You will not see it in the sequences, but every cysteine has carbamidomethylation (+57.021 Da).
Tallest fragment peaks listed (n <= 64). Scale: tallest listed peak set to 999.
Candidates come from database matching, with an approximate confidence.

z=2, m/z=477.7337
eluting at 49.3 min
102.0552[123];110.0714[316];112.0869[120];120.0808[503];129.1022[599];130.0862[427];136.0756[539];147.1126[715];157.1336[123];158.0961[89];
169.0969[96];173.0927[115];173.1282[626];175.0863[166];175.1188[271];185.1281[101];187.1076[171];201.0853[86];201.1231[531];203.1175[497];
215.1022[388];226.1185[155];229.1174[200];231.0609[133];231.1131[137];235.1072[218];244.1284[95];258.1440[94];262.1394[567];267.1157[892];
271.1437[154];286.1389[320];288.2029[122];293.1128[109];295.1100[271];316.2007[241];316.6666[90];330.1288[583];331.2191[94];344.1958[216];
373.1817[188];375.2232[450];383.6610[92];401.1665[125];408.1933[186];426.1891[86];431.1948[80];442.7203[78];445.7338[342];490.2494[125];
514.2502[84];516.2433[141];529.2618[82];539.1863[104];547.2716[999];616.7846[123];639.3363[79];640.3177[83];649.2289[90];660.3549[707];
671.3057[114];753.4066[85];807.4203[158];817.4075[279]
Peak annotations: 147.1126 y1 +K; 262.1394 y2 +D; 375.2232 y3 +L; 490.2494 y4 +D; 547.2716 y5 +G; 660.3549 y6 +I; 807.4203 y7 +F; 295.1100 b2 +M[Oxidation]F; 408.1933 b3 +I; 129.1022 y1-H2O; 130.0862 y1-NH3; 244.1284 y2-H2O; 529.2618 y5-H2O; 231.1131 b2-CH4SO; 344.1958 b3-CH4SO; 516.2433 b5-CH4SO; 267.1157 a2; 445.7338 precursor-CH4SO++; 286.1389 int(IGD); 401.1665 int(GDLD); 120.0808 F immonium
Best match: M[Oxidation]FIGDLDK (0.99)
Modifications: oxidation on M1 | Elemental formula: C42H67N9O14S | Mass error: +0.0 ppm | Intensity explained: 50% | Bonds covered: 7 of 7 | Measured neutral mass: 953.453 Da

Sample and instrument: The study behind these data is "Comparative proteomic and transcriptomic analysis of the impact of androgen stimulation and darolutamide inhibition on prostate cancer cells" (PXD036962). The sample originates from Homo sapiens. VCaP cells lysed in 5% SDS, trypsin digestion (S-trap), high-pH reverse phase fractionation into 6 fractions, 2 h nanoLC-MS/MS on Q Exactive Plus, label-free quantification with MaxQuant. Sample conditions: strain: VCaP; material: prostate cancer cell line. The protease used was trypsin. For these measurements the instrument was Q Exactive Plus and fragmentation was done by HCD.